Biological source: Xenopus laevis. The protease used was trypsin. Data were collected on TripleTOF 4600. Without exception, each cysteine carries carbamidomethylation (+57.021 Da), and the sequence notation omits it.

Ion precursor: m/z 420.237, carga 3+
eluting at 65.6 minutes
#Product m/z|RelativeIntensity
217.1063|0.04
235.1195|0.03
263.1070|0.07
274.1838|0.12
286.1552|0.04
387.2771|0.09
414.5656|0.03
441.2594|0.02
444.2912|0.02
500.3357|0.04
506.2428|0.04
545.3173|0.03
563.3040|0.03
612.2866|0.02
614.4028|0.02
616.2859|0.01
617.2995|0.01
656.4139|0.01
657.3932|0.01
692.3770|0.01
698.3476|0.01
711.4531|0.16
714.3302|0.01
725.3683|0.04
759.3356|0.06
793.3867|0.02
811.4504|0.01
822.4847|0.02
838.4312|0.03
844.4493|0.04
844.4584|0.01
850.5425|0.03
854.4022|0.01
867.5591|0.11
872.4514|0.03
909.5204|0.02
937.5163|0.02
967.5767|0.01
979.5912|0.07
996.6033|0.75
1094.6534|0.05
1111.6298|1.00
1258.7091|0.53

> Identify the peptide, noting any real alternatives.
FDERPNIIVR
Probability: 99%

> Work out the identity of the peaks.
b(2) 263.11 | y(2) 274.18 | internal-ER 286.16 | y(3) 387.28 | precursor-NH3^3+ 414.57 | y(5) 614.40 | y(6) 711.45 | b(6) 759.34 | y(7)-NH3 850.54 | b(7)-H2O 854.40 | y(7) 867.56 | y(8)-NH3 979.59 | y(8) 996.60 | y(9) 1111.63

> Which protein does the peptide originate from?
Galectin (lgals3.L, Q7ZSY1), residues 174 to 183.

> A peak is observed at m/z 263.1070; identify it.
Peak at m/z 263.1070, assigned b(2): the first 2 residues (FD), charge 1+.